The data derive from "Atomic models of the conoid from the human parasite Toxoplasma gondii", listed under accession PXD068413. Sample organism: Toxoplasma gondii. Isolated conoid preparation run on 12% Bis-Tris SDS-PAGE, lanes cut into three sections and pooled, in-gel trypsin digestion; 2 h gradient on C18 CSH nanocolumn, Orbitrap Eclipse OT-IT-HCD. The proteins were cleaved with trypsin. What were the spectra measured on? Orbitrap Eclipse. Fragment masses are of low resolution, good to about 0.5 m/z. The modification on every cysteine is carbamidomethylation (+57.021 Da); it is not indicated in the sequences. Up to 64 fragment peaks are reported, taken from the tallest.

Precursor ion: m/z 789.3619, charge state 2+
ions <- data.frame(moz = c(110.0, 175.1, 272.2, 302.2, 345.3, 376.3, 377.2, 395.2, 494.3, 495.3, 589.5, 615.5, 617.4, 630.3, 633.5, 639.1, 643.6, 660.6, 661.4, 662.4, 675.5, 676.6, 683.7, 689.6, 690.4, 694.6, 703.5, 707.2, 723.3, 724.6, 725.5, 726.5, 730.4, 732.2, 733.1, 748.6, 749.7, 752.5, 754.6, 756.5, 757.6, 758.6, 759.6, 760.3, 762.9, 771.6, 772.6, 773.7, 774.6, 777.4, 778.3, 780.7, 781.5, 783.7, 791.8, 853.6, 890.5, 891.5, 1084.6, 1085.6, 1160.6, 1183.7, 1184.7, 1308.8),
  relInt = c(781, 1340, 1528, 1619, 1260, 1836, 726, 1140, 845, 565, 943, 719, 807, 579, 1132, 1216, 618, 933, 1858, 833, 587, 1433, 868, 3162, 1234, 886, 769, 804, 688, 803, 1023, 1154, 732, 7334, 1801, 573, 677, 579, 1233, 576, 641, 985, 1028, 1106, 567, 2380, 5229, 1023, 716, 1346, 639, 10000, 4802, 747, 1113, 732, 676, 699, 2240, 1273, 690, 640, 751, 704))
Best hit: DGEVSGSAADSSSRPR
Posterior probability: 99%
Mods: none
Elemental formula: C60H100N22O28
Calculated mass: 1576.7077 Da
Explained intensity: 35%
Backbone bonds with an ion: 6 of 15
Species: Toxoplasma gondii
Observed mass: 1576.709 Da
Stretches of unproven order: G2-E3, S5-D10, S11-R14
Peaks accounted for:
m/z 780.7: precursor-H2O^2+
m/z 732.2: y(15)^2+
m/z 689.6: y(6)
m/z 302.2: b(3)
m/z 272.2: y(2)
m/z 175.1: y(1)
m/z 690.4: y(6) M+1
m/z 639.1: y(13)^2+
m/z 589.5: y(12)^2+
m/z 694.6: y(14)-H2O^2+
m/z 1160.6: y(12)-NH3
m/z 675.5: a(8)
m/z 756.5: b(9)-H2O